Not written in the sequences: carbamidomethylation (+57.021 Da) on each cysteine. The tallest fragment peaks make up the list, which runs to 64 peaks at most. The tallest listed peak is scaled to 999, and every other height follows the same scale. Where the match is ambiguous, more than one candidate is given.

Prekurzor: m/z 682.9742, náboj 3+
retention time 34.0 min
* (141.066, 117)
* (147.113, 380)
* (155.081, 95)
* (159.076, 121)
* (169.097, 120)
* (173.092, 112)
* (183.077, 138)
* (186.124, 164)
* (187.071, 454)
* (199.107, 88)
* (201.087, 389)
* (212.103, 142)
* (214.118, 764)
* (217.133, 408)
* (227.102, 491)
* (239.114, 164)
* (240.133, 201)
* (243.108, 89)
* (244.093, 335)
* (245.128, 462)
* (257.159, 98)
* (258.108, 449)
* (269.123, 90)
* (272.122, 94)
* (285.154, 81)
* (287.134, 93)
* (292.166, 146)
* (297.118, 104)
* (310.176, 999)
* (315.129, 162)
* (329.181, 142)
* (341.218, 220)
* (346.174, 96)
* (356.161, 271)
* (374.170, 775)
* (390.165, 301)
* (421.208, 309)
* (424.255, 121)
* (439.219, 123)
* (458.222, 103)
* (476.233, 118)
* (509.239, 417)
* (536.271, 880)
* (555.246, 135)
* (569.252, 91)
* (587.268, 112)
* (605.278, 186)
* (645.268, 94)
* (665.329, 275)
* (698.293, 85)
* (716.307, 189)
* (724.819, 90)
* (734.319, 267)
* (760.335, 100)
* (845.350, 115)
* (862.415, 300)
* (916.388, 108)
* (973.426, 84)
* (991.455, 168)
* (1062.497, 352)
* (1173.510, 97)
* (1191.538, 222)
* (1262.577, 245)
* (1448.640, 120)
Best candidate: GGVAGGEAGEAEAEKEEEEAK, firm
Modifications: none | Calculated mass: 2045.9025 Da | Explained intensity: 36% | Backbone bonds with an ion: 13 of 20 | Protein match: Large ribosomal subunit protein P1A (RPP1A, P05318) | Species: Saccharomyces cerevisiae | Precursor neutral mass: 2045.901 Da | Cleavage: one end was not made by the enzyme
Assigned peaks: b3 (214.118), int GEA (258.108), y1 (147.113), y9 (1062.497), int GGE (244.093), y7 (862.415), y6 (734.319), y11 (1262.577), y10 (1191.538), y6-H2O (716.307), y5 (605.278), y8 (991.455), a3 (186.124), int AGGE (315.129), y3-H2O (329.181), y13 (1448.640), y4 (476.233), y5-H2O (587.268), y4-H2O (458.222), y14(2+) (760.335), a4 (257.159), y10-H2O (1173.510), int AEA (272.122), y13(2+) (724.819), b4 (285.154)

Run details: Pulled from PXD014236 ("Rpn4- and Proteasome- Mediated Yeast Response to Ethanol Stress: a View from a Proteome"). Derived from Saccharomyces cerevisiae. Digestion was done with trypsin. The peptides were measured on Q Exactive HF.